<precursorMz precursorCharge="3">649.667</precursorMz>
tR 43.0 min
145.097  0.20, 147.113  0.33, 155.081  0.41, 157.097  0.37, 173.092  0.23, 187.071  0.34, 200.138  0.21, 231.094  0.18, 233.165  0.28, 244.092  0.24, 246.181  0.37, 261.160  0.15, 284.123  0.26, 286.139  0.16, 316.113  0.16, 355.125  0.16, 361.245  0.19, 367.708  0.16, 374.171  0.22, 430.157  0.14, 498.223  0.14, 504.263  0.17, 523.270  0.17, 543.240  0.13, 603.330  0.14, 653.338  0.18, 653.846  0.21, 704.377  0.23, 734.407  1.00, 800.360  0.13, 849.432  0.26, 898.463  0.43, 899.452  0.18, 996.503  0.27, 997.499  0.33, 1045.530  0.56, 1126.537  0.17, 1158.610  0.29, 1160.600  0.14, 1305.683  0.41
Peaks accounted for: 147.11: y1 +K, 246.18: y2 +V, 504.26: y4 +EE, 603.33: y5 +V, 704.38: y6 +T, 898.46: y8 +GH, 1045.53: y9 +F, 523.27: y9++, 1158.61: y10 +I, 1305.68: y11 +F, 653.34: y11++, 157.10: b2 +VG, 286.14: b3 +E, 316.11: int GEE, 430.16: int GEEN, 653.85: y11++ isotope
Proposed peptide: VGEENIFIFGHTVEEVK
Est. probability: 0.99
Mods: none
Formula: C89H135N21O28
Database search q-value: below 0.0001
Observed mass: 1945.979 Da
Residues whose order the peaks leave open: V1-G2, E4-I6, G10-H11

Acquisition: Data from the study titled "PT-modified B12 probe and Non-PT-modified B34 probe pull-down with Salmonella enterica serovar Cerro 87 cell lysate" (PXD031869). Source organism: Salmonella enterica subsp. enterica serovar Cerro. Sample conditions: strain: Cerro 87; material: cell lysate pull-down; medium: LB; treatment: PT-modified DNA probe B12 pull-down. Digested with trypsin. The measurements were made on Q Exactive.